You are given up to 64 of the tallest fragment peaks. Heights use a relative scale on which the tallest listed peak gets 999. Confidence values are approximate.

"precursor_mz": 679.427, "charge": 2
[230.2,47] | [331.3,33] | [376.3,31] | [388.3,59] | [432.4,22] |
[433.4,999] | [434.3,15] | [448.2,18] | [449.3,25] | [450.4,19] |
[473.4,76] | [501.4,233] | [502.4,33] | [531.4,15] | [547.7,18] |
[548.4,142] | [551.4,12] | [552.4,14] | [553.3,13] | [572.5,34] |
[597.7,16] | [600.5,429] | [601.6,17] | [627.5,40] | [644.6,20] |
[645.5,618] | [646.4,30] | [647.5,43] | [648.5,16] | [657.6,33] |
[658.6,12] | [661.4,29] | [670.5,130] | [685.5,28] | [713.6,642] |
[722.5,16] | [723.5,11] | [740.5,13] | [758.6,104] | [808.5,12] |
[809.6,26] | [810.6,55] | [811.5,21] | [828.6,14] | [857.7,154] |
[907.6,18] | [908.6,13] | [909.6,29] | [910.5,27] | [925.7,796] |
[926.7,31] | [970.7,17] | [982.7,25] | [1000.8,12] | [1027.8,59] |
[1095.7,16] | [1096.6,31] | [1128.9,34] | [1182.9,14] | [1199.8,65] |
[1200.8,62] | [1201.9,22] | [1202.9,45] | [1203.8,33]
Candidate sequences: {"[TMT6plex]-TGIVLPN[Deamidated]GK[TMT6plex]": "99%"}
Chemical formula: C56[13C]8H110N12[15N]2O17
Calculated monoisotopic mass: 1356.8382 Da
Bond coverage: 8 of 8
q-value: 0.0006
Organism: Homo sapiens
Explained peaks:
y1	376.3
y2	433.4
y3	548.4
y4	645.5
y5	758.6
y6	857.7
y8	1027.8
b1	331.3
b2	388.3
b3	501.4
b4	600.5
b5	713.6
b6	810.6
b7	925.7
b8	982.7
y4-18	627.5
b7-18	907.6
a3	473.4
a4	572.5
a5	685.5
prec-18(2+)	670.5
y2 13C	434.3
b3 13C	502.4
b4 13C	601.6
y4 13C	646.4
b6 13C	811.5
b7 13C	926.7

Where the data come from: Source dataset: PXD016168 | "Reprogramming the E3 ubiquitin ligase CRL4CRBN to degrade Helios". Sample from Homo sapiens. Enzymatic digestion was performed using trypsin. Spectra from Orbitrap Fusion Lumos, fragmentation method CID. Expect fragment mass errors of up to 0.5 m/z.